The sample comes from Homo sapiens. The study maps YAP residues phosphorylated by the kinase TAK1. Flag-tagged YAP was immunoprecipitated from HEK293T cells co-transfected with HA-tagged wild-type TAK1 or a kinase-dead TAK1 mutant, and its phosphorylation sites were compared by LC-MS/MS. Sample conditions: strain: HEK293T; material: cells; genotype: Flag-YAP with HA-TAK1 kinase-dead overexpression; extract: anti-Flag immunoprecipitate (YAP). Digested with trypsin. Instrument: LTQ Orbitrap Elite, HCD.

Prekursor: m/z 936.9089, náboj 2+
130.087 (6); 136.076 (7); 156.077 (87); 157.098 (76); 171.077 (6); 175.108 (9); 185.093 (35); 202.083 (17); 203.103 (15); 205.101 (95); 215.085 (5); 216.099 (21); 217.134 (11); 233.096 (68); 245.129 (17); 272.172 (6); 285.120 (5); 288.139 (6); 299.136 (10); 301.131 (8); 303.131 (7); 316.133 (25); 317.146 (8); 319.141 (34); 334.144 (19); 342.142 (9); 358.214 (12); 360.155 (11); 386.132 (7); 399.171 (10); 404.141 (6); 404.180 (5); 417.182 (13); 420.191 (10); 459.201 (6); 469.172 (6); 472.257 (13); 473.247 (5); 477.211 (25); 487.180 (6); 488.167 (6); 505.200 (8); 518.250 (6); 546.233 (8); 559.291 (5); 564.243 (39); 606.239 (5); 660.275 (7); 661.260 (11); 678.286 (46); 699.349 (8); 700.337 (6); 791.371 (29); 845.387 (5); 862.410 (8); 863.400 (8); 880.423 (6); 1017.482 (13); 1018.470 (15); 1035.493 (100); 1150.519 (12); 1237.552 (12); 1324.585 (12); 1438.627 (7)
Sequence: TMTTNSSDPFLNSGTYH [very high, 99%]
Mods: none
Elemental formula: C79H117N21O30S
Intensity explained: 82%
Backbone bonds with an ion: 14 of 16
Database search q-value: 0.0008
From protein: Transcriptional coactivator YAP1 (YAP1, P46937)
Residues: 376-392
Species: Homo sapiens
Precursor neutral mass: 1871.803 Da
Peptide ends: one end was not made by the enzyme
Identified fragments:
imm Y	136.076
y1	156.077
int(TT-28)	175.108
int(TT-18)	185.093
int(NS)	202.083
int(TT)	203.103
a2	205.101
b2-18	215.085
int(TN)	216.099
int(PF-28)	217.134
b2	233.096
int(PF)	245.129
int(TNS-18)	285.120
int(TTN-18)	299.136
y2-18	301.131
int(TNS)	303.131
b3-18	316.133
int(TTN)	317.146
y2	319.141
b3	334.144
int(PFL)	358.214
int(DPF)	360.155
int(NSSD)	404.141
int(TTNS)	404.180
b4-18	417.182
y3	420.191
y4-18	459.201
int(PFLN)	472.257
y4	477.211
y9^2	518.250
y5-18	546.233
int(PFLNS)	559.291
y5	564.243
y6-18	660.275
y6-17	661.260
y6	678.286
y7	791.371
y9-18	1017.482
y9-17	1018.470
y9	1035.493
y10	1150.519
y11	1237.552
y12	1324.585
y13	1438.627